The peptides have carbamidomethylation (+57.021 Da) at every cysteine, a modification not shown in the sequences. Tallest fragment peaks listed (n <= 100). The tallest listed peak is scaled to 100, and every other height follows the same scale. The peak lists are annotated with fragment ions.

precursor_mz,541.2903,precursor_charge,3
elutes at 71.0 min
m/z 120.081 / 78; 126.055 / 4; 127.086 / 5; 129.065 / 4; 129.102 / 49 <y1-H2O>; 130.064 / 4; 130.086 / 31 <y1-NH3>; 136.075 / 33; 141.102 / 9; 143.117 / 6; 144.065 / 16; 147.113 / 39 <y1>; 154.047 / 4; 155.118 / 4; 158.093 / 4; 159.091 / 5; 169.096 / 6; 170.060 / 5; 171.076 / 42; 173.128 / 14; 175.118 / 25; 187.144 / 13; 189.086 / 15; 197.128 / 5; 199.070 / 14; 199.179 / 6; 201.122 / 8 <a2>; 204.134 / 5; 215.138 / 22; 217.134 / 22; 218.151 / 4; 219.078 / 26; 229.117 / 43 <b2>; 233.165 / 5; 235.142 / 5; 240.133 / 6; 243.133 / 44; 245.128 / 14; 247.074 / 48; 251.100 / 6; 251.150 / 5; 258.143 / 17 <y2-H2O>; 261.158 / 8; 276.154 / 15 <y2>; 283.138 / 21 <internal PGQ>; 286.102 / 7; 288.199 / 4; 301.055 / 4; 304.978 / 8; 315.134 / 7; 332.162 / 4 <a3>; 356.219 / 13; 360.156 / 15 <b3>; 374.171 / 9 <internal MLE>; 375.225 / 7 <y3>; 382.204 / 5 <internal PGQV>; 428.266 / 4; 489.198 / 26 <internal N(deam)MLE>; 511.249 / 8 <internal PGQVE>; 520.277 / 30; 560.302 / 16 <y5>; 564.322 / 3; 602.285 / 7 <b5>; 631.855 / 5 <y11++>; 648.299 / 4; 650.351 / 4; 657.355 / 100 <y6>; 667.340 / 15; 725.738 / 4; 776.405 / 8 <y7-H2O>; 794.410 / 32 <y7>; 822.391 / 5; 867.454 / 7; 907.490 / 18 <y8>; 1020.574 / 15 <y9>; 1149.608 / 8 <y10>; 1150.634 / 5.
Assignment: LN(deam)MLEIIHPGQVEK
Confidence: 0.98
Chemical formula: C72H120N18O22S
Monoisotopic mass: 1620.8545 Da
Intensity explained: 43%
Cleavages seen: 11 of 13
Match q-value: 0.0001
From protein: IQ calmodulin-binding motif-containing protein 1 (Iqcb1, Q8BP00)
Residues: 368-381
Observed mass: 1620.849 Da

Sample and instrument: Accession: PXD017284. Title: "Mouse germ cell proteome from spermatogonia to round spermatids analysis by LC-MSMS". Sampled organism(s): Mus musculus. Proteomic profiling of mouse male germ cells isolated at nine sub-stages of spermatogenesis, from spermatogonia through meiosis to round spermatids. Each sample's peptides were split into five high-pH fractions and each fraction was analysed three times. Conditions of this sample: material: male germ cells; fraction: fraction 2. Proteolytic enzyme: trypsin. Peptides were fragmented with HCD and the spectra were recorded on Q Exactive HF.